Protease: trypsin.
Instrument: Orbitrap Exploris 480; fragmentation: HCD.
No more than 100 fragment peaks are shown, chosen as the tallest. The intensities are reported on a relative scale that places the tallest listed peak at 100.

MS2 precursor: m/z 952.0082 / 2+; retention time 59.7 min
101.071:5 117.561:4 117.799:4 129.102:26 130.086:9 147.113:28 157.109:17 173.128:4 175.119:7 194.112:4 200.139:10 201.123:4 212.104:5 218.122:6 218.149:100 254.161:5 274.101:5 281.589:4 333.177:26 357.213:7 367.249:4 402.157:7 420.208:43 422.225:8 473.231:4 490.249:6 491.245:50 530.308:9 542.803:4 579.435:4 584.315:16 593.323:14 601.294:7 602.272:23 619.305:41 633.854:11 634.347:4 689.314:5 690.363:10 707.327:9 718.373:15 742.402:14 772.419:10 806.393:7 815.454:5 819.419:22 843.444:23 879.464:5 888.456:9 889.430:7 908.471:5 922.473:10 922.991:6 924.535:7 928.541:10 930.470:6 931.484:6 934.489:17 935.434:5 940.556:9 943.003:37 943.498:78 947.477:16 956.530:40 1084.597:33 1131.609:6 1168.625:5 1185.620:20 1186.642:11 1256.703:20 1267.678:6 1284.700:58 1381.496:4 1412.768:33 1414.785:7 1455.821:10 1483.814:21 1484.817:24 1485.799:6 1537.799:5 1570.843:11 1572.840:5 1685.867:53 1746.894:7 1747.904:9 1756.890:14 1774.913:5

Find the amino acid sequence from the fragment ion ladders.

Precursor neutral mass is 1902.002 Da (m/z 952.0082, charge state 2+).

y ladder (C-terminus first), start = water + proton (19.018):
y1 147.113: +128.095 = K
y2 218.149: +71.036 = A
y3 333.177: +115.028 = D
y4 420.208: +87.031 = S
y5 491.245: +71.037 = A
y6 619.305: +128.060 = Q
y7 718.373: +99.068 = V
y8 819.419: +101.046 = T
y9 947.477: +128.058 = Q
y11 1131.609: +184.132 = possibly A + L/I (order not shown)
y? 1746.894: +615.285 = a gap of unknown composition
Subtract the last y ion from the whole peptide (MH+): 156.12 = R

Reading the b ions from the N-terminus, with a proton (1.007) as the start:
b2 254.161: +253.154 = possibly P + R (order not shown)
b3 367.249: +113.088 = L/I
b4 530.308: +163.059 = Y
b? 772.419: +242.111 = possibly E + L/I, or N + Q (order not shown)
b? 843.444: +71.025 = A
b? 956.530: +113.086 = L/I
b? 1084.597: +128.067 = Q
b? 1284.700: +200.103 = possibly L/I + S, or T + V (order not shown)
b? 1412.768: +128.068 = Q
b? 1483.814: +71.046 = A
b? 1570.843: +87.029 = S
b? 1685.867: +115.024 = D
b? 1756.890: +71.023 = A
The gap from the last b ion to the whole peptide (MH+, less water) is 128.11, which corresponds to K

The complement of y 1746.894 lies 97.04 from b 254.161: P

What the steps support is RPLY[242.111 Da]ALQTVQASDAK; they leave the rest open. Each L may be isoleucine.

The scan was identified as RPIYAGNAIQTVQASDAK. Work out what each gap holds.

The gap of 242.111 is AGN, calculated 242.102.
Peptide mass: 1901.996 Da (calculated).

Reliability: 99%
Ions assigned:
- Q immonium, 101.07
- y1-H2O, 129.10
- y1-NH3, 130.09
- y1, 147.11
- y2-H2O, 200.14
- y2-NH3, 201.12
- y2, 218.15
- b2, 254.16
- int(ASD), 274.10
- y3, 333.18
- b3, 367.25
- y4, 420.21
- y5-H2O, 473.23
- y5, 491.25
- b4, 530.31
- b10^2, 542.80
- b5-NH3, 584.32
- b11^2, 593.32
- y6-H2O, 601.29
- y6-NH3, 602.27
- y6, 619.31
- b12-H2O^2, 633.85
- b12-NH3^2, 634.35
- y7, 718.37
- b14^2, 742.40
- b7, 772.42
- a8, 815.45
- y8, 819.42
- b8, 843.44
- a9, 928.54
- p-H2O^2, 943.00
- p-NH3^2, 943.50
- y9, 947.48
- b9, 956.53
- b10, 1084.60
- y11, 1131.61
- b11-NH3, 1168.63
- b11, 1185.62
- a12, 1256.70
- b12-NH3, 1267.68
- b12, 1284.70
- b13, 1412.77
- b14, 1483.81
- b14 13C, 1484.82
- b15, 1570.84
- b16, 1685.87
- y17, 1746.89
- y17 13C, 1747.90
- b17, 1756.89